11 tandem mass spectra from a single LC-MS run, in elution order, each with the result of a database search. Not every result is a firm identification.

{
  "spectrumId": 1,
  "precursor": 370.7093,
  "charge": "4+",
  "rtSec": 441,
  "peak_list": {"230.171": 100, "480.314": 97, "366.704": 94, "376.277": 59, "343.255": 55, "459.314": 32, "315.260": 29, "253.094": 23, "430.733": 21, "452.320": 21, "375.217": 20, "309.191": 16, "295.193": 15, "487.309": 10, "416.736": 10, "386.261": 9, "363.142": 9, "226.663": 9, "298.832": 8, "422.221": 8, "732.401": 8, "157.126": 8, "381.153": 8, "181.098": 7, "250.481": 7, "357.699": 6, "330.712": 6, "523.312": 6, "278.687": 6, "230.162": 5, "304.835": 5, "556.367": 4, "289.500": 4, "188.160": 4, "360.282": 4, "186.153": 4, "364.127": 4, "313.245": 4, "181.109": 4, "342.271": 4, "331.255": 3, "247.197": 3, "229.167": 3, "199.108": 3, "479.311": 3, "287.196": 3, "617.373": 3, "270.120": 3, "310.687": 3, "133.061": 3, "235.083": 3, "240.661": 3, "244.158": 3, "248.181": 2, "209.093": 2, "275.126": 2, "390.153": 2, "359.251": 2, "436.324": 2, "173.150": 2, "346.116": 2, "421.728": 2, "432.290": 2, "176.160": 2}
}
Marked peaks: 376.277 is y1; 523.312 is y2; 310.687 is y3++; 343.255 is b1; 480.314 is b2; 240.661 is b2++; 617.373 is b3; 309.191 is b3++; 732.401 is b4; 366.704 is b4++; 430.733 is b5++; 359.251 is y1-NH3; 459.314 is y2-CH4SO; 556.367 is y3-CH4SO; 278.687 is y3-CH4SO++; 357.699 is b4-H2O++; 421.728 is b5-H2O++; 422.221 is b5-NH3++; 315.260 is a1; 452.320 is a2; 253.094 is internal HD; 275.126 is internal HH; 381.153 is internal HDQ; 390.153 is internal HHD; 230.171 is whole tag
Proposed sequence: (+229.16)-IHHDQPM(+15.99)K(+229.16) (near certain)
Modifications: a TMT 6/10/11-plex tag on the N-terminus, oxidation on M7 and a TMT 6/10/11-plex tag on K8 | Stretches of unproven order: none

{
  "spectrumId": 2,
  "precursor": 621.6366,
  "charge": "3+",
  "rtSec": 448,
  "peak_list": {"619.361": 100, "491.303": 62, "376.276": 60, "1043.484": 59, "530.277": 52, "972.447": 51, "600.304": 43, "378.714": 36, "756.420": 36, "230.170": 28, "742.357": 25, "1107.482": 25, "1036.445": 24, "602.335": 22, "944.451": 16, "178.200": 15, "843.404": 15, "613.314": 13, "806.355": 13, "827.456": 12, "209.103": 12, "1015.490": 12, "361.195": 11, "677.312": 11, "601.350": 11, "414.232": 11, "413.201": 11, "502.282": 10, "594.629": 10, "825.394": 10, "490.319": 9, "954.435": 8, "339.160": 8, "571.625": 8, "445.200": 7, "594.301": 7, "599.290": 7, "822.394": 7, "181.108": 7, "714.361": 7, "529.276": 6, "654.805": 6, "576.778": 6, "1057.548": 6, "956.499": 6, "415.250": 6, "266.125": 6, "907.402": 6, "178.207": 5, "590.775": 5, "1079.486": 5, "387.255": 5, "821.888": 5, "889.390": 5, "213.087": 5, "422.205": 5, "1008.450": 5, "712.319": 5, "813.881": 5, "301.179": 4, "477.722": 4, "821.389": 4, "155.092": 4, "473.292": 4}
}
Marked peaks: 376.276 is y1; 491.303 is y2; 619.361 is y3; 756.420 is y4; 378.714 is y4++; 827.456 is y5; 414.232 is y5++; 956.499 is y6; 1057.548 is y7; 529.276 is y7++; 415.250 is b2; 530.277 is b3; 677.312 is b4; 806.355 is b5; 907.402 is b6; 1036.445 is b7; 1107.482 is b8; 473.292 is y2-H2O; 601.350 is y3-H2O; 602.335 is y3-NH3; 613.314 is b4-CH4SO; 742.357 is b5-CH4SO; 843.404 is b6-CH4SO; 889.390 is b6-H2O; 972.447 is b7-CH4SO; 1043.484 is b8-CH4SO; 387.255 is a2; 502.282 is a3; 1008.450 is a7; 1079.486 is a8; 600.304 is prec-CH4SO+++; 181.108 is internal AH-CO; 209.103 is internal AH; 266.125 is internal HQ; 230.170 is whole tag
Proposed sequence: (+229.16)-GQDM(+15.99)ETEAHQN(+0.98)K(+229.16) (near certain)
Modifications: a TMT 6/10/11-plex tag on the N-terminus, oxidation on M4, deamidation on N11 and a TMT 6/10/11-plex tag on K12 | Stretches of unproven order: G1-Q2

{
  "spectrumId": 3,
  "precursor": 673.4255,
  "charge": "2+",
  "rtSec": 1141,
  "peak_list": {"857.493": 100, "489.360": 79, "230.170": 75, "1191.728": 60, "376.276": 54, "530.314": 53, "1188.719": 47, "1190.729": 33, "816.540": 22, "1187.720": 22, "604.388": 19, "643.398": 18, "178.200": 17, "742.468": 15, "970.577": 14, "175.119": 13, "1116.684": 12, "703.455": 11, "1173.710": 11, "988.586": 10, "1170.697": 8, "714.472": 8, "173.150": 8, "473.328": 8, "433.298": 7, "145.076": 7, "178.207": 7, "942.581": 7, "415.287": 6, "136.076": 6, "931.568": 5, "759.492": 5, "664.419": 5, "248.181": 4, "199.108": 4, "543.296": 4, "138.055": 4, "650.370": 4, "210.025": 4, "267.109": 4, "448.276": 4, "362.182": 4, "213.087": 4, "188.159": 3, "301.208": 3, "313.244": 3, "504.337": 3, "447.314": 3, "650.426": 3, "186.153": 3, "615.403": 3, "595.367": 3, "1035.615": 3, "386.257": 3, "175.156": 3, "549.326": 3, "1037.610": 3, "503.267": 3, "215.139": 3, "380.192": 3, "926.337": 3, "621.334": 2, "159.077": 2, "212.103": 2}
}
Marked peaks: 376.276 is y1; 489.360 is y2; 604.388 is y3; 703.455 is y4; 816.540 is y5; 931.568 is y6; 988.586 is y7; 415.287 is b2; 530.314 is b3; 643.398 is b4; 742.468 is b5; 857.493 is b6; 970.577 is b7; 615.403 is a4; 714.472 is a5; 942.581 is a7; 664.419 is prec-H2O++; 230.170 is whole tag
Proposed sequence: K(+229.16)GDIVDIK(+229.16) (very likely); else (+229.16)-KGDIVDIK(+229.16) (long shot)
Too few site-determining ions to place the modification firmly.
Modifications: a TMT 6/10/11-plex tag on K1 and a TMT 6/10/11-plex tag on K8 | Stretches of unproven order: none

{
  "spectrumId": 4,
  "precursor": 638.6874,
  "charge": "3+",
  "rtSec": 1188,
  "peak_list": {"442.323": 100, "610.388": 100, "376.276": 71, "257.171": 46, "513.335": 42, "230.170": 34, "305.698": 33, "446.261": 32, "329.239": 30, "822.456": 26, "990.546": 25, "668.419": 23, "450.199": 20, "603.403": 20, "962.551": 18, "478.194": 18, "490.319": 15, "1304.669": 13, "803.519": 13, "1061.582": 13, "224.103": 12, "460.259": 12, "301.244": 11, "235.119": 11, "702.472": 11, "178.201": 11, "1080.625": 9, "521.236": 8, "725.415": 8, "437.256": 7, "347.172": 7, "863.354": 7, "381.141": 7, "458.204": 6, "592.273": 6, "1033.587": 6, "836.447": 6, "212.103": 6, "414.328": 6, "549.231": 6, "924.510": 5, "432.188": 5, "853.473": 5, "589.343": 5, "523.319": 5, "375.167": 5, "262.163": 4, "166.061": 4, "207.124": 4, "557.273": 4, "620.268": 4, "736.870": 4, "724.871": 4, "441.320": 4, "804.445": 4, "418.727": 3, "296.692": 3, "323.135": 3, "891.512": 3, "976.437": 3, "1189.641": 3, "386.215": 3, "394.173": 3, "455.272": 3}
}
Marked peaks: 376.276 is y1; 513.335 is y2; 257.171 is y2++; 610.388 is y3; 305.698 is y3++; 725.415 is y4; 853.473 is y5; 924.510 is y6; 736.870 is y12++; 329.239 is b1; 442.323 is b2; 668.419 is b4; 822.456 is b6; 990.546 is b8; 1061.582 is b9; 1189.641 is b10; 1304.669 is b11; 836.447 is y5-NH3; 418.727 is y5-NH3++; 804.445 is b6-H2O; 301.244 is a1; 414.328 is a2; 962.551 is a8; 1033.587 is a9; 207.124 is internal PH-CO; 235.119 is internal PH; 323.135 is internal N(-17.03)GPA; 381.141 is internal PEN(-17.03)G; 478.194 is internal PEN(-17.03)GP; 549.231 is internal PEN(-17.03)GPA; 230.170 is whole tag
Proposed sequence: (+229.16)-VIPEN(-17.03)GPAAQDPHK(+229.16) (likely)

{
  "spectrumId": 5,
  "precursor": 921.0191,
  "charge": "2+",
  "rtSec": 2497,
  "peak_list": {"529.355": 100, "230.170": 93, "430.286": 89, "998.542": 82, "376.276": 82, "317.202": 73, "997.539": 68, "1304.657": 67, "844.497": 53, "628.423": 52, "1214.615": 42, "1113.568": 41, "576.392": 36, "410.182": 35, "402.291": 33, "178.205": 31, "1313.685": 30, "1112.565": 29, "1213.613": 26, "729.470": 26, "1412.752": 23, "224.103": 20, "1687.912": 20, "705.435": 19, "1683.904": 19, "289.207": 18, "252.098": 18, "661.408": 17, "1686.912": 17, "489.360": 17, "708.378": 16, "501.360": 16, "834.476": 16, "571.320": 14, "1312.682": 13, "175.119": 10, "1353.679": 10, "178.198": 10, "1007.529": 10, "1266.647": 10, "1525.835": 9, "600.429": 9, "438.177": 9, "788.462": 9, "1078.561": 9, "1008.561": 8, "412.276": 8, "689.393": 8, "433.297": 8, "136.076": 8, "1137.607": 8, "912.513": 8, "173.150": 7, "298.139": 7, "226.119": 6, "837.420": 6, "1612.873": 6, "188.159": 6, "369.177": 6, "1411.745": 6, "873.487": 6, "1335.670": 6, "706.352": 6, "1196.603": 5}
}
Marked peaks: 376.276 is y1; 489.360 is y2; 576.392 is y3; 705.435 is y4; 834.476 is y5; 997.539 is y6; 1112.565 is y7; 1213.613 is y8; 1312.682 is y9; 1411.745 is y10; 317.202 is b1; 430.286 is b2; 529.355 is b3; 628.423 is b4; 729.470 is b5; 844.497 is b6; 412.276 is b2-H2O; 289.207 is a1; 402.291 is a2; 501.360 is a3; 600.429 is a4; 912.513 is prec-NH3++; 136.076 is imm(Y); 230.170 is whole tag; 998.542 is y6 M+1
Proposed sequence: (+229.16)-SIVVTN(+0.98)YEESIK(+229.16) (near certain)
Modifications: a TMT 6/10/11-plex tag on the N-terminus, deamidation on N6 and a TMT 6/10/11-plex tag on K12 | Stretches of unproven order: none

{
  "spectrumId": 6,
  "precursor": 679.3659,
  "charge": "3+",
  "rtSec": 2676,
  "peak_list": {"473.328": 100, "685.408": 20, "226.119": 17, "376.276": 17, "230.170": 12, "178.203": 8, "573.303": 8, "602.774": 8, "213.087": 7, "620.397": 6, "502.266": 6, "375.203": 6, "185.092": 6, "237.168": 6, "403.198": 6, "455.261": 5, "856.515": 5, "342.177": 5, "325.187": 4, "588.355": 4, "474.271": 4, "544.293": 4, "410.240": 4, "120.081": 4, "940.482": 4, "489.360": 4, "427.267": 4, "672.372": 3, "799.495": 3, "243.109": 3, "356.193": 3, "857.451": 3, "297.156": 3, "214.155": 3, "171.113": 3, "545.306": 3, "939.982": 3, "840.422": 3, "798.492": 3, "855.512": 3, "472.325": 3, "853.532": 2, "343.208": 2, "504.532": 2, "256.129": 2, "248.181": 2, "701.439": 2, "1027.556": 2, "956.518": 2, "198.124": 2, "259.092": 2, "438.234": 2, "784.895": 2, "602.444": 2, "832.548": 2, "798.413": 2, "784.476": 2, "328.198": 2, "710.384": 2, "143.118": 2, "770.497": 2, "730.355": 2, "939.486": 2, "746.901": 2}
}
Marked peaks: 376.276 is y1; 620.397 is y3; 832.548 is y5; 746.901 is y11++; 544.293 is b3; 730.355 is b5; 602.774 is b9++; 120.081 is imm(F); 230.170 is whole tag
Proposed sequence: (+229.16)-AQDEGHLSDIVPFK(+229.16) + a sodium ion in place of a proton (+21.982 Da) (site open) (long shot); else (+229.16)-AQDEGHLSDIVFPK(+229.16) with a sodium ion in place of a proton (+21.982 Da) (unlocalised) (long shot)
Two adjacent residues could be the other way round.

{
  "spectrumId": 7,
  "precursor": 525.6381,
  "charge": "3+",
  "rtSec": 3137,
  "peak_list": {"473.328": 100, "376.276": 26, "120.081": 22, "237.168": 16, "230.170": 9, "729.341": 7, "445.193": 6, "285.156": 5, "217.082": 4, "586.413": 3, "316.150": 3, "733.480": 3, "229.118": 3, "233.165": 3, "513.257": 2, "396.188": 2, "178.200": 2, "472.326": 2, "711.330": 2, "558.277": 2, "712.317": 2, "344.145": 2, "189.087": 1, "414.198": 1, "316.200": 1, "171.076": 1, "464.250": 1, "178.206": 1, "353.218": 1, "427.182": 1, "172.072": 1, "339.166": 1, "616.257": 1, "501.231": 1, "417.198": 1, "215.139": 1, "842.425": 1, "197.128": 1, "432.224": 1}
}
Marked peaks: 376.276 is y1; 473.328 is y2; 237.168 is y2++; 586.413 is y3; 733.480 is y4; 217.082 is b2; 316.150 is b3; 445.193 is b4; 558.277 is b5; 729.341 is b7; 842.425 is b8; 427.182 is b4-H2O; 711.330 is b7-H2O; 712.317 is b7-NH3; 189.087 is a2; 417.198 is a4; 172.072 is internal NG; 229.118 is internal VE; 285.156 is internal ING; 344.145 is internal DVE; 414.198 is internal EING; 432.224 is internal NGLF; 120.081 is imm(F); 230.170 is whole tag
Proposed sequence: TDVEINGLFIPK(+229.16) (near certain)
Modifications: a TMT 6/10/11-plex tag on K12 | Stretches of unproven order: T1-D2, N6-G7

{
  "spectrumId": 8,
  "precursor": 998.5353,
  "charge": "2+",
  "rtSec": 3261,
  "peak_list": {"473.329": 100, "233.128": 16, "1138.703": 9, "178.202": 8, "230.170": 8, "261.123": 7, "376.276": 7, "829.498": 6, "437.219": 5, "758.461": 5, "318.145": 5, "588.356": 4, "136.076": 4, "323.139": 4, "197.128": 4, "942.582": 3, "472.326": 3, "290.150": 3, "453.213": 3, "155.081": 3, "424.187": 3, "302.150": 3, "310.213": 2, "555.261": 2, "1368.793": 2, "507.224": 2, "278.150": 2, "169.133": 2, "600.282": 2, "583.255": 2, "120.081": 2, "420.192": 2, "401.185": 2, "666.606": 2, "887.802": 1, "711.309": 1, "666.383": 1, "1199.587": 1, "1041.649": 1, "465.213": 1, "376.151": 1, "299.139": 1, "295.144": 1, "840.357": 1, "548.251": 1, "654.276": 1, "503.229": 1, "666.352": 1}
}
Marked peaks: 376.276 is y1; 473.329 is y2; 588.356 is y3; 758.461 is y5; 829.498 is y6; 942.582 is y7; 1041.649 is y8; 1138.703 is y9; 1368.793 is y11; 302.150 is b3; 465.213 is b4; 711.309 is b6-H2O; 840.357 is b7-H2O; 437.219 is a4; 155.081 is internal GP; 169.133 is internal PV-CO; 197.128 is internal PV; 233.128 is internal PY-CO; 261.123 is internal PY; 310.213 is internal PVI; 318.145 is internal GPY; 424.187 is internal PYY; 654.276 is internal PYYTE; 120.081 is imm(F); 136.076 is imm(Y); 230.170 is whole tag
Proposed sequence: FGPYYTEPVIAGLDPK(+229.16) (near certain)
Modifications: a TMT 6/10/11-plex tag on K16 | Stretches of unproven order: F1-P3, T6-E7, G12-L13

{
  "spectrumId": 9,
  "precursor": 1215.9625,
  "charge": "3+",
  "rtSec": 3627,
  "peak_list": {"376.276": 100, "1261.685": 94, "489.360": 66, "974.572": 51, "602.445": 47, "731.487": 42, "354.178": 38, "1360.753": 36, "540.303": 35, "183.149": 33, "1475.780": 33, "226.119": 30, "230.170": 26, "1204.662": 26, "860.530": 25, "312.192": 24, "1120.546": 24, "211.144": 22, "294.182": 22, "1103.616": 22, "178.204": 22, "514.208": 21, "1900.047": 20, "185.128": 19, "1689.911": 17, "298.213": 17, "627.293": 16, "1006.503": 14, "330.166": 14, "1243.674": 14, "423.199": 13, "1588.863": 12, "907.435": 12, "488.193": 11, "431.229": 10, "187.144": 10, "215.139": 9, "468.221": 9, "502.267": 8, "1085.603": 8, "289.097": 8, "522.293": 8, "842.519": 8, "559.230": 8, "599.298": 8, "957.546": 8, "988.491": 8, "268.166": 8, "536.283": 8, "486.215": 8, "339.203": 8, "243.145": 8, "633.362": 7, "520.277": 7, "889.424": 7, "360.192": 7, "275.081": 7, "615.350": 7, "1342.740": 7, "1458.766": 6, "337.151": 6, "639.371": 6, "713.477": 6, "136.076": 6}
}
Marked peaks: 376.276 is y1; 489.360 is y2; 602.445 is y3; 731.487 is y4; 860.530 is y5; 974.572 is y6; 1103.616 is y7; 1204.662 is y8; 1261.685 is y9; 1360.753 is y10; 1475.780 is y11; 1588.863 is y12; 1689.911 is y13; 1900.047 is y15; 185.128 is b2; 298.213 is b3; 633.362 is b6; 907.435 is b9; 1006.503 is b10; 1120.546 is b11; 713.477 is y4-H2O; 842.519 is y5-H2O; 957.546 is y6-NH3; 1085.603 is y7-H2O; 1243.674 is y9-H2O; 1342.740 is y10-H2O; 1458.766 is y11-NH3; 615.350 is b6-H2O; 889.424 is b9-H2O; 988.491 is b10-H2O; 183.149 is internal LP-CO; 187.144 is internal IT-CO; 211.144 is internal LP; 215.139 is internal IT; 226.119 is internal PQ; 275.081 is internal C(+57.02)GG; 289.097 is internal QC(+57.02); 294.182 is internal PIT-H2O; 312.192 is internal PIT; 330.166 is internal TLD; 354.178 is internal PQQ; 468.221 is internal NPQQ; 514.208 is internal PQQC(+57.02); 540.303 is internal PITLD; 627.293 is internal PQQC(+57.02)L; 639.371 is internal PITLDV; 136.076 is imm(Y); 230.170 is whole tag
Proposed sequence: LALYTAC(+57.02)GGVNPQQC(+57.02)LPITLDVGTENEELLK(+229.16) (near certain)
Modifications: carbamidomethylation on C7, carbamidomethylation on C15 and a TMT 6/10/11-plex tag on K31 | Stretches of unproven order: L1-A2, Y4-A6, C7-G9, P12-L16, P17-I18

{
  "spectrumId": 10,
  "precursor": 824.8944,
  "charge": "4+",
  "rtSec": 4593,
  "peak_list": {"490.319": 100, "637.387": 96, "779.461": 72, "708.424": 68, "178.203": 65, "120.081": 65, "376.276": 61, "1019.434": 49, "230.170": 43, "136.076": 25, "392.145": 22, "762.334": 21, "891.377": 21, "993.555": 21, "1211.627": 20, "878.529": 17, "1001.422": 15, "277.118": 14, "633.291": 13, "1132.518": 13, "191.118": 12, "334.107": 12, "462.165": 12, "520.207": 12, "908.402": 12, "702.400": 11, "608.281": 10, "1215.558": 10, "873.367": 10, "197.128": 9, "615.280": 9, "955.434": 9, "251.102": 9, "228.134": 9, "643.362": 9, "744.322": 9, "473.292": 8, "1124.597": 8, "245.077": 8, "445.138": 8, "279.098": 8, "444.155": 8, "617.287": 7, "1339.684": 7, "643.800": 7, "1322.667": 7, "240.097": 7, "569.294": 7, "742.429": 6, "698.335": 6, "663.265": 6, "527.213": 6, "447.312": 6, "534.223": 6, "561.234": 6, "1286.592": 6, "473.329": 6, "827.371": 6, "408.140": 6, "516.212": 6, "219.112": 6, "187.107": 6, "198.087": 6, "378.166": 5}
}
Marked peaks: 376.276 is y1; 490.319 is y2; 637.387 is y3; 708.424 is y4; 779.461 is y5; 878.529 is y6; 993.555 is y7; 1124.597 is y8; 1211.627 is y9; 1339.684 is y10; 520.207 is b5; 633.291 is b6; 762.334 is b7; 891.377 is b8; 1019.434 is b9; 1132.518 is b10; 473.292 is y2-NH3; 1322.667 is y10-NH3; 569.294 is b6-CH4SO; 615.280 is b6-H2O; 698.335 is b7-CH4SO; 744.322 is b7-H2O; 873.367 is b8-H2O; 955.434 is b9-CH4SO; 1001.422 is b9-H2O; 1215.558 is b11-H2O; 1286.592 is b12-H2O; 191.118 is internal AF-CO; 219.112 is internal AF; 228.134 is internal VQ; 245.077 is internal ED; 251.102 is internal DY-CO; 277.118 is internal FE; 279.098 is internal DY; 334.107 is internal SMD; 378.166 is internal DYV; 392.145 is internal FED; 408.140 is internal EDY; 462.165 is internal QSMD; 120.081 is imm(F); 136.076 is imm(Y); 230.170 is whole tag
Proposed sequence: VGTDM(+15.99)LEEQITAFEDYVQSMDVAAFNK(+229.16) (near certain)
Modifications: oxidation on M5 and a TMT 6/10/11-plex tag on K27 | Stretches of unproven order: V1-M5, T11-V17

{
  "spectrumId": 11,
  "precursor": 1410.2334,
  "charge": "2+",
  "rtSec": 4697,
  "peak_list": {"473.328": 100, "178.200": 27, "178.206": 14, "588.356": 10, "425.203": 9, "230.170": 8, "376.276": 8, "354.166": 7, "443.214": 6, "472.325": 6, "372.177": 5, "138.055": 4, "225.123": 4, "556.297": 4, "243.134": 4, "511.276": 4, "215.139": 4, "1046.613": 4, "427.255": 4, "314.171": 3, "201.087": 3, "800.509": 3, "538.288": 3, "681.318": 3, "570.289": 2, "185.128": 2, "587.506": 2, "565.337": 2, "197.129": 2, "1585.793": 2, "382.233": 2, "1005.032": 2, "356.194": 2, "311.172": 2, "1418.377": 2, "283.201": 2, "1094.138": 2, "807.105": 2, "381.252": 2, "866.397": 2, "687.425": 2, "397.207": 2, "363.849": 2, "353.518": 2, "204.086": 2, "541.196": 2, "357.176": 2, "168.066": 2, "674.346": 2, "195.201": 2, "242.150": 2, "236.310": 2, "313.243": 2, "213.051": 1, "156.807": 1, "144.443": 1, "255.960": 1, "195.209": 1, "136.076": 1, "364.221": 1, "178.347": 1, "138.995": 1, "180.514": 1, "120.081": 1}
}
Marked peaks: 376.276 is y1; 473.328 is y2; 588.356 is y3; 687.425 is y4; 800.509 is y5; 243.134 is b2; 372.177 is b3; 443.214 is b4; 556.297 is b5; 1046.613 is y7-CH4SO; 225.123 is b2-H2O; 354.166 is b3-H2O; 425.203 is b4-H2O; 538.288 is b5-H2O; 215.139 is a2; 185.128 is internal AL; 201.087 is internal EA; 242.150 is internal IQ; 314.171 is internal LEA; 356.194 is internal IQN; 357.176 is internal NLE; 427.255 is internal LEAL; 136.076 is imm(Y); 230.170 is whole tag
Proposed sequence: ELEALIQNLENVVEDYM(+15.99)LVDPK(+229.16) (very likely)
Modifications: oxidation on M17 and a TMT 6/10/11-plex tag on K22 | Stretches of unproven order: E1-L2, I6-M17

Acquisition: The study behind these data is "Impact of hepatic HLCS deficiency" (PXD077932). The sample comes from Mus musculus. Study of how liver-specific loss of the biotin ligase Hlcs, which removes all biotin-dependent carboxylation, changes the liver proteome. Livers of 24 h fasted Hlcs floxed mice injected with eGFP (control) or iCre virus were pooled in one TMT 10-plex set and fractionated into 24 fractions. Experimental condition: run type: fraction series; material: liver; genotype: Hlcs floxed; time: 24 h fasted; tmt mix: eGFP-injected control and iCre-injected Hlcs liver knockout; fraction: 1. The sample was digested using trypsin. Mass spectrometer Orbitrap Fusion Lumos, fragmentation HCD.